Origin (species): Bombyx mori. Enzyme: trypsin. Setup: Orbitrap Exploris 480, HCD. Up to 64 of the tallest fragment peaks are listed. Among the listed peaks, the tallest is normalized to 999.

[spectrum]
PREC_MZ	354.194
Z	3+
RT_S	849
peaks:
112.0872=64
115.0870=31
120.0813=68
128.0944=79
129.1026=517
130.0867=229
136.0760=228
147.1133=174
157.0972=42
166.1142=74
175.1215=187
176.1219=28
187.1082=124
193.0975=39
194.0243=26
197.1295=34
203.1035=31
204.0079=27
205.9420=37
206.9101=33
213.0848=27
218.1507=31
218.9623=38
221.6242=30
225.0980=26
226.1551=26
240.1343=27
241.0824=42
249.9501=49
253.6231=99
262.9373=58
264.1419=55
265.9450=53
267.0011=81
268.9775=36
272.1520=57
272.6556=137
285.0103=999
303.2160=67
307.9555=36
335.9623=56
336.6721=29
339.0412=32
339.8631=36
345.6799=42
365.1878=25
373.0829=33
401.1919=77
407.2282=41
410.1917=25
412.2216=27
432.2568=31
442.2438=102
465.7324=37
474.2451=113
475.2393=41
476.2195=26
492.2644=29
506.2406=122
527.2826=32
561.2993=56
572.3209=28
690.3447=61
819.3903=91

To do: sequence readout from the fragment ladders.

The precursor's neutral mass is 1059.560 Da, given m/z 354.194 and charge 3+.

y ladder (C-terminus first), start = water + proton (19.018):
y1 175.1215: +156.1037 = R
y2 303.2160: +128.0945 = K
y3 432.2568: +129.0408 = E
y4 561.2993: +129.0425 = E
y5 690.3447: +129.0454 = E
y6 819.3903: +129.0456 = E
Intact peptide (MH+) less the final y ion: 241.18 = a gap (could be K + L/I, in either order)

What the steps support is (241.18 Da)EEEEKR; they leave the rest open.

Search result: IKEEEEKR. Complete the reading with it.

The gap of 241.18 is IK, calculated 241.179.
The peptide's calculated mass is 1059.556 Da.

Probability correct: 99%
Explained peaks:
112.0872 → Imm-R-NH3
175.1215 → y1
272.1520 → y4-H2O(2+)
303.2160 → y2
336.6721 → y5-H2O(2+)
345.6799 → y5(2+)
401.1919 → y6-H2O(2+)
410.1917 → y6(2+)
432.2568 → y3
465.7324 → y7-NH3(2+)
474.2451 → y7(2+)
561.2993 → y4
690.3447 → y5
819.3903 → y6